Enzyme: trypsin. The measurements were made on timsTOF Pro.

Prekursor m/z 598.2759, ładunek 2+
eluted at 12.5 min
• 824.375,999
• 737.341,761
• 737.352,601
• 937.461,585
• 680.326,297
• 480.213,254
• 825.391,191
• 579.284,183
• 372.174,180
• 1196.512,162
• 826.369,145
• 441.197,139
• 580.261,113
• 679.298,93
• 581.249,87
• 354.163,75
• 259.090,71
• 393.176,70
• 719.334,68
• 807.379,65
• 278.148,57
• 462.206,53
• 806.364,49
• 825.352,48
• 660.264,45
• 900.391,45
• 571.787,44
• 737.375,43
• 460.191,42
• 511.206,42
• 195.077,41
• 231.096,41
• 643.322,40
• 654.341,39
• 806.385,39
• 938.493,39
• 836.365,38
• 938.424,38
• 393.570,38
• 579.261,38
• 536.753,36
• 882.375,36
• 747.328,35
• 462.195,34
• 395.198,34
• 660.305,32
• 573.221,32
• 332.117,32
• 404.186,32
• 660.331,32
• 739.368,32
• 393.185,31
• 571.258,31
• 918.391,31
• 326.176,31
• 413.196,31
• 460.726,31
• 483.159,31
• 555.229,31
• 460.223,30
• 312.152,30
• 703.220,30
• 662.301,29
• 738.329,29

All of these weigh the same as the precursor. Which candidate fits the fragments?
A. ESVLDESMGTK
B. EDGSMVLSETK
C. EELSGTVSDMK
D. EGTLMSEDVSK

EELSGTVSDMK (C). Matched b and y ions by option: 0 for A, 0 for B, 11 for C and 0 for D.

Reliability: confident, 99%
Fragment matches:
* 231.096 = a2
* 259.090 = b2
* 278.148 = y2
* 354.163 = b3-H2O
* 372.174 = b3
* 393.185 = y3
* 404.186 = y8-NH3++
* 441.197 = b4-H2O
* 460.223 = y9-H2O++
* 460.726 = y9-NH3++
* 462.206 = y4-H2O
* 480.213 = y4
* 579.284 = y5
* 680.326 = y6
* 719.334 = y7-H2O
* 737.352 = y7
* 806.364 = y8-H2O
* 824.375 = y8
* 900.391 = b9-H2O
* 918.391 = b9
* 937.461 = y9